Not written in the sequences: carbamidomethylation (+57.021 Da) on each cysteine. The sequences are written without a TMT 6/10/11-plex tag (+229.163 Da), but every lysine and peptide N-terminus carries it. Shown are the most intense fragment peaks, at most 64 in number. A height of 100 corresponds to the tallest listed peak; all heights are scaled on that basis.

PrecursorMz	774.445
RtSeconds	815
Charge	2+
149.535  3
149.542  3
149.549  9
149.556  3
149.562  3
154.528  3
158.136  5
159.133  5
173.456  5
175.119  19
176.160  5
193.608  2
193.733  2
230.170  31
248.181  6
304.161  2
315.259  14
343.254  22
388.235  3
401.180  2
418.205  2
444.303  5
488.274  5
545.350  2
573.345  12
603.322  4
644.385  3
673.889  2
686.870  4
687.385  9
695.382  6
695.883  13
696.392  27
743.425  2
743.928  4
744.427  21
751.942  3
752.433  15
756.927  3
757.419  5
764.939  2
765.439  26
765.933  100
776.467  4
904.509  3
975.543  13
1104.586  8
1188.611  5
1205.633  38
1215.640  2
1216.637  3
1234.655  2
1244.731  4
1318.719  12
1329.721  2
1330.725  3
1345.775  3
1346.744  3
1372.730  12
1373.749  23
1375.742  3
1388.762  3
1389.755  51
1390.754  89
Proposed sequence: ITEAEKNER
Match probability: 99%
Lower-ranked matches: none close
Modified residues: only the fixed ones
Chemical formula: C60[13C]8H116N16[15N]2O22
Theoretical neutral mass: 1546.8721 Da
Backbone bonds with an ion: 8 of 8
Protein: Ezrin (EZR, P15311)
Protein positions: 518-526
Protein's organism: Homo sapiens
Precursor neutral mass: 1546.875 Da
Stretches of unproven order: none
Labelled peaks: y1 175.119; y2 304.161; y3 418.205; y4^2+ 388.235; y5 904.509; y6 975.543; y6^2+ 488.274; y7 1104.586; y8 1205.633; y8^2+ 603.322; b1 343.254; b2 444.303; b3 573.345; b4 644.385; b7 1244.731; b8^2+ 687.385; y3-NH3 401.180; y8-NH3 1188.611; a1 315.259; a3 545.350; prec-H2O^2+ 765.439; prec-NH3^2+ 765.933; cleaved tag 230.170

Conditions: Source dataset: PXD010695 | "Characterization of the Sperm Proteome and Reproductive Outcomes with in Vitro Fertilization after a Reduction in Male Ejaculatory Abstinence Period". Taxon: Homo sapiens. Sample conditions: material: sperm from semen; clinical group: normal. Proteolysis was carried out with trypsin. Instrument used: Orbitrap Fusion. Fragmentation used: HCD.